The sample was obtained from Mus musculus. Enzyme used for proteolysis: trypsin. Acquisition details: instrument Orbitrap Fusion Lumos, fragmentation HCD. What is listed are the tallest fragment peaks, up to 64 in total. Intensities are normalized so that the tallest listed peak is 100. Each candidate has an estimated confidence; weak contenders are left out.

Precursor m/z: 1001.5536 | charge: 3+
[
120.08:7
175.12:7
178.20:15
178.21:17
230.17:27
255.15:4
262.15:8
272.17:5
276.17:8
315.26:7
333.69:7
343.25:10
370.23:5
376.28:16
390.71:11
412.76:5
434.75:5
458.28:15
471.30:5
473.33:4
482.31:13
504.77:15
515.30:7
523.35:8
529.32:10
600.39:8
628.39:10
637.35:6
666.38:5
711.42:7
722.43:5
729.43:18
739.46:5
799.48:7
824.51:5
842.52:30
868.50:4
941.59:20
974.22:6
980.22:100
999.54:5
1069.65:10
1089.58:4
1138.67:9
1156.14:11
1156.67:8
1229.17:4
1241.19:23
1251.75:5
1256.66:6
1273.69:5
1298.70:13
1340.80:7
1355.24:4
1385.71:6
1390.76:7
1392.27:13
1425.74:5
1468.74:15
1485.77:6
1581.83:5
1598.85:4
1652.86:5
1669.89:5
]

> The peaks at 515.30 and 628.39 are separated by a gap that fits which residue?
Spacing 113.09 -> leucine or isoleucine (L/I), residue mass 113.08.

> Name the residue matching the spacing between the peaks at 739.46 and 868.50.
The peaks are 129.04 apart, matching glutamate (E) with residue mass 129.04.

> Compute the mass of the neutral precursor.
Neutral mass = 3 × (m/z − 1.00728) = 3001.639 Da.

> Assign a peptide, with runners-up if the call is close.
{"(+229.16)-IDGITIVQSLAIM(+15.99)EYLEETRPIPR": "99%"}

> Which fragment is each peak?
175.12 → y1
272.17 → y2
482.31 → y4
739.46 → y6
370.23 → y6++
868.50 → y7
434.75 → y7++
1273.69 → y10
637.35 → y10++
343.25 → b1
458.28 → b2
515.30 → b3
628.39 → b4
729.43 → b5
842.52 → b6
941.59 → b7
1069.65 → b8
1156.67 → b9
1340.80 → b11
255.15 → y2-NH3
722.43 → y6-NH3
1256.66 → y10-NH3
1385.71 → y11-NH3
1485.77 → y12-CH4SO
1598.85 → y13-CH4SO
1669.89 → y14-CH4SO
711.42 → b5-H2O
824.51 → b6-H2O
1138.67 → b9-H2O
1251.75 → b10-H2O
315.26 → a1
600.39 → a4
980.22 → parent-CH4SO+++
230.17 → intact tag

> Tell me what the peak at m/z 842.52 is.
The ion b6 gives the peak at m/z 842.52; it corresponds to the first 6 residues (IDGITI), charge 1+.